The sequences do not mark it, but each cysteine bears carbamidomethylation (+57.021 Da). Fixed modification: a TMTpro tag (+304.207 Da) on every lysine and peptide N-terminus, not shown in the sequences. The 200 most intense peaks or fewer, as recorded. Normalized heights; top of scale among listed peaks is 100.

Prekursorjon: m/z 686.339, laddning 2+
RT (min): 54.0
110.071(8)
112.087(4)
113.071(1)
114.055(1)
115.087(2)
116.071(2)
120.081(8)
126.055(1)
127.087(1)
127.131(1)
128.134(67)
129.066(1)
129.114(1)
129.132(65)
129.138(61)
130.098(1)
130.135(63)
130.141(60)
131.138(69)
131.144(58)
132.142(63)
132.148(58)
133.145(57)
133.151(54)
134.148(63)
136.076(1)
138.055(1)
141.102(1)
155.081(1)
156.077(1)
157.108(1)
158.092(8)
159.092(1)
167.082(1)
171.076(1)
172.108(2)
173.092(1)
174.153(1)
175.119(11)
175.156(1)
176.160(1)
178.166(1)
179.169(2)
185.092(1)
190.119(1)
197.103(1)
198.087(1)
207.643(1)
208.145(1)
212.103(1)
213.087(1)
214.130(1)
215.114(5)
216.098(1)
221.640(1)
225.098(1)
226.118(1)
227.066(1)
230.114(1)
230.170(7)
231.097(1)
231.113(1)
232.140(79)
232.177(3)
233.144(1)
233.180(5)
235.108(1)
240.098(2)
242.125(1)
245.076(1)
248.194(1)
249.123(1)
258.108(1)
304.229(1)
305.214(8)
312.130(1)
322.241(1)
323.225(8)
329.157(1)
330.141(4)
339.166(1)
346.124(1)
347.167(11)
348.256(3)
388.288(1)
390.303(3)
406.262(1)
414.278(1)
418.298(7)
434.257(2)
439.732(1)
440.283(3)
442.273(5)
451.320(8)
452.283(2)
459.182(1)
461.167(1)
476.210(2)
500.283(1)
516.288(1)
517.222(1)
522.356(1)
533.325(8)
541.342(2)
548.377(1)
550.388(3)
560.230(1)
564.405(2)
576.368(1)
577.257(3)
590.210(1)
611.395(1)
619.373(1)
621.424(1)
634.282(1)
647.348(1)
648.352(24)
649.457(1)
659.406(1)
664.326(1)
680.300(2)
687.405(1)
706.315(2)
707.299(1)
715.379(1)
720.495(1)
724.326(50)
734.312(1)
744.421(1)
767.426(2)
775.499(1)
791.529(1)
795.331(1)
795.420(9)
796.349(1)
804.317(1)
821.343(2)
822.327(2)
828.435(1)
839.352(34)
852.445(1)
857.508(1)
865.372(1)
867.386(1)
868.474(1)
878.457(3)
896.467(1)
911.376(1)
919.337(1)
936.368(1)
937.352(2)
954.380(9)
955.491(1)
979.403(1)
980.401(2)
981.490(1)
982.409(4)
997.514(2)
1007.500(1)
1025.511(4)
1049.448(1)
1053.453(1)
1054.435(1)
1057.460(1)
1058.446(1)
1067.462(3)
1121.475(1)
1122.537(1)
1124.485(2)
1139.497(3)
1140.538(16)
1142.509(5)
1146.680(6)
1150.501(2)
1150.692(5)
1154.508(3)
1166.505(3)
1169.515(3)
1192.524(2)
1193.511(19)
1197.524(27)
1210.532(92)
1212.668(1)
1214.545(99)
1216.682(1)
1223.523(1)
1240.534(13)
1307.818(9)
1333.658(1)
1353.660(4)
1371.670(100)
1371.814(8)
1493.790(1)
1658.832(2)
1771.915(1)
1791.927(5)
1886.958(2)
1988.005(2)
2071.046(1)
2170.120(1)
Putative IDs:
* LDDFTEDGR, 99%
Elemental formula: C52[13C]7H91N13[15N]2O22; Explained intensity: 71%; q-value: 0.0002; Precursor neutral mass: 1370.663 Da; Stretches of unproven order: none
Explained peaks:
  112.087 Imm-R-NH3
  120.081 Imm-F
  127.131 reporter ion
  128.134 reporter ion
  129.114 Imm-R
  129.132 reporter ion
  129.138 reporter ion
  130.135 reporter ion
  130.141 reporter ion
  131.138 reporter ion
  131.144 reporter ion
  132.142 reporter ion
  132.148 reporter ion
  133.145 reporter ion
  133.151 reporter ion
  134.148 reporter ion
  157.108 y(1)-H2O
  158.092 y(1)-NH3
  175.119 y(1)
  214.130 y(2)-H2O
  215.114 y(2)-NH3
  232.140 y(2)
  233.144 y(2) isotope
  305.214 intact tag
  329.157 y(3)-H2O
  330.141 y(3)-NH3
  346.124 internal-TED
  347.167 y(3)
  390.303 a(1)
  418.298 b(1)
  459.182 y(4)-NH3
  476.210 y(4)
  533.325 b(2)
  560.230 y(5)-NH3
  577.257 y(5)
  648.352 b(3)
  706.315 y(6)-H2O
  707.299 y(6)-NH3
  724.326 y(6)
  767.426 a(4)
  795.420 b(4)
  821.343 y(7)-H2O
  822.327 y(7)-NH3
  839.352 y(7)
  868.474 a(5)
  878.457 b(5)-H2O
  896.467 b(5)
  936.368 y(8)-H2O
  937.352 y(8)-NH3
  954.380 y(8)
  997.514 a(6)
  1007.500 b(6)-H2O
  1025.511 b(6)
  1140.538 b(7)
  1371.670 precursor

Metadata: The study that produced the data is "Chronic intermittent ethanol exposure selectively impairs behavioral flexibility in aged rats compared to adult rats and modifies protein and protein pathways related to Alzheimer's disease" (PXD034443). The sample analysed here came from Rattus norvegicus. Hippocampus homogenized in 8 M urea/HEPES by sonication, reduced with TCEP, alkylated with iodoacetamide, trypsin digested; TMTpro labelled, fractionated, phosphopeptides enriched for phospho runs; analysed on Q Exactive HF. Conditions of this sample: material: hippocampus; time: aged (70 weeks old at start); tmt mix: ethanol gavage and water gavage rats; fraction: 10. Cleavage enzyme: trypsin. Mass spectrometer: Q Exactive HF.